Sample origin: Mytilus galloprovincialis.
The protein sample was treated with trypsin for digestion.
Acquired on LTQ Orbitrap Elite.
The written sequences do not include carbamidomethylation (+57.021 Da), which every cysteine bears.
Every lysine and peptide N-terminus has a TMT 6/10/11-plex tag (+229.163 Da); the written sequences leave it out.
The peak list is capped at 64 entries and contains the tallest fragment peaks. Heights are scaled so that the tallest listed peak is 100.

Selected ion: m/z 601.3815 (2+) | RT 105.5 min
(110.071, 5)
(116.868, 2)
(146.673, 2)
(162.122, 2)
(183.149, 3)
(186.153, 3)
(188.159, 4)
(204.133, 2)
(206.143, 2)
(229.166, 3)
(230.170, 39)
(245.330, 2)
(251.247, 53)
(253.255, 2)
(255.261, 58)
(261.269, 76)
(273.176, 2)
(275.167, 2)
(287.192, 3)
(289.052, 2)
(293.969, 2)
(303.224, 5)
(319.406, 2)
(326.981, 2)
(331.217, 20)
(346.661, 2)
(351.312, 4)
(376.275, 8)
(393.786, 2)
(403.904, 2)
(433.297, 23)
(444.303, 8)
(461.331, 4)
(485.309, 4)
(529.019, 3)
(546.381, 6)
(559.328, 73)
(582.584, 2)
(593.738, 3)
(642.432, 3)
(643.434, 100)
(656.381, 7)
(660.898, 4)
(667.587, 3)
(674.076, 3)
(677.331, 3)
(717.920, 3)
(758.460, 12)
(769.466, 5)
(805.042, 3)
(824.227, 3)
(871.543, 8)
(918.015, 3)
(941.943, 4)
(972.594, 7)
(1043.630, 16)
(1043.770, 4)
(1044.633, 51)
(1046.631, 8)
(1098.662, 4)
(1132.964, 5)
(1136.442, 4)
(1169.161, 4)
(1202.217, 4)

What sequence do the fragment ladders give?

The precursor ion at m/z 601.3815 carries charge 2+, so its neutral mass is 1200.748 Da.

y series, C-terminal end first, starting from the mass of water plus a proton (19.018):
y1 376.275: +357.257 = K(+229.16)
y2 433.297: +57.022 = G
y3 546.381: +113.084 = L/I
y4 643.434: +97.053 = P
y5 758.460: +115.026 = D
y6 871.543: +113.083 = L/I
Gap from the last y ion to MH+: 330.21 = T with the terminal +229.16

Series: b; read from: N-terminus; start: a proton (1.007):
b1 331.217: +330.210 = T with the terminal +229.16
b2 444.303: +113.086 = L/I
b3 559.328: +115.025 = D
b4 656.381: +97.053 = P
b5 769.466: +113.085 = L/I
Last b ion to MH+ minus water: 414.28 = a gap that could be G + K(+229.16)

The spectrum is assigned to TLDPIGK, calculated mass 1200.748 Da. Note that the steps do not separate L from I.

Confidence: confident
Identified fragments: {"643.434": "y4", "559.328": "b3", "230.170": "tag ion", "433.297": "y2", "331.217": "b1", "758.460": "y5", "444.303": "b2", "376.275": "y1", "871.543": "y6", "656.381": "b4", "546.381": "y3", "769.466": "b5", "303.224": "a1"}